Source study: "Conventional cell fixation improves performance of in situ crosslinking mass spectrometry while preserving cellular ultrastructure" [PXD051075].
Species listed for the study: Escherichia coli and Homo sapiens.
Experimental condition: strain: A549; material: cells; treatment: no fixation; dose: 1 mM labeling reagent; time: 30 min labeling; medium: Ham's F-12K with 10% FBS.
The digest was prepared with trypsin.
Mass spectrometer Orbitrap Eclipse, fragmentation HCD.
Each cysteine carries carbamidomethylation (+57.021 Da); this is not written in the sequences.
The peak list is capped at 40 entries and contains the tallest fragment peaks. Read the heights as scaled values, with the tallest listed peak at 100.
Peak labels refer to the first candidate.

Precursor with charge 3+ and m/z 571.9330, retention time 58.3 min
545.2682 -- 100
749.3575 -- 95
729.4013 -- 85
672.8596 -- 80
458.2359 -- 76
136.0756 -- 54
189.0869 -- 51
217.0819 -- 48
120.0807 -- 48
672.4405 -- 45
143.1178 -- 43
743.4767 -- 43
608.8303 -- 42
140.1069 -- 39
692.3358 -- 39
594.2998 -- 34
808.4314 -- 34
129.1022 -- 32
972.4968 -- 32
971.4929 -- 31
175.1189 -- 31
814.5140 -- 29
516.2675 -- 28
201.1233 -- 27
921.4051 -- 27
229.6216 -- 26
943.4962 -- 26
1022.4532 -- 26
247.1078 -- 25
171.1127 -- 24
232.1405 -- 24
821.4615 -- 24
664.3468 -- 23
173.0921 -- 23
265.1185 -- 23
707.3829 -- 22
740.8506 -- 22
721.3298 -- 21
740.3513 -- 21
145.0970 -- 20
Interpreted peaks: 175.1189 = y1 +R, 232.1405 = y2 +G, 458.2359 = y4 +PE, 229.6216 = y4²⁺, 545.2682 = y5 +S, 692.3358 = y6 +F, 749.3575 = y13²⁺, 217.0819 = b2 +SE, 921.4051 = b8, 1022.4532 = b9 +T, 740.3513 = y13-H2O²⁺, 740.8506 = y13-NH3²⁺, 189.0869 = a2, 120.0807 = Imm-F, 136.0756 = Imm-Y
Proposed sequence: SEYDRGVNTFSPEGR - confident
Modified residues: none | Mass error: +1.0 ppm | Bond coverage: 7 of 14 | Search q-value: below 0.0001 | Taxon: Homo sapiens | Neutral mass: 1712.777 Da | Stretches of unproven order: S1-E2, Y3-N8, P12-E13